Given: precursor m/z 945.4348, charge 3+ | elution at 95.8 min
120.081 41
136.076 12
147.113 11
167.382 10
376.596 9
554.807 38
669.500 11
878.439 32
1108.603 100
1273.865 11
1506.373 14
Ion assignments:
- 147.11: y1+
- 1108.60: y10+
- 554.81: y10++
- 120.08: imm. F
- 136.08: imm. Y
Best match: DGSSC(+57.02)PIVMC(+57.02)GDFNSVPGSPLYSFIK 60% or other 40%

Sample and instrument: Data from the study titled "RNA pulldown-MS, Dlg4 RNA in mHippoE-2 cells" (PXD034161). Sample species: Mus musculus. The study seeks RNA-binding proteins that prefer m6A-modified RNA, using a biotinylated RNA bait from a known m6A site in the Dlg4 (PSD-95) mRNA 3'-UTR. Lysates of a mouse hippocampal cell line were pulled down with m6A-RNA, unmodified A-RNA or no RNA, and the eluates were compared by proteomics. The sample: strain: mHippoE-2; material: hippocampal cell line lysate; extract: RNA pulldown, streptavidin-agarose, biotin elution. Enzyme: trypsin. MS/MS acquired on Q Exactive HF.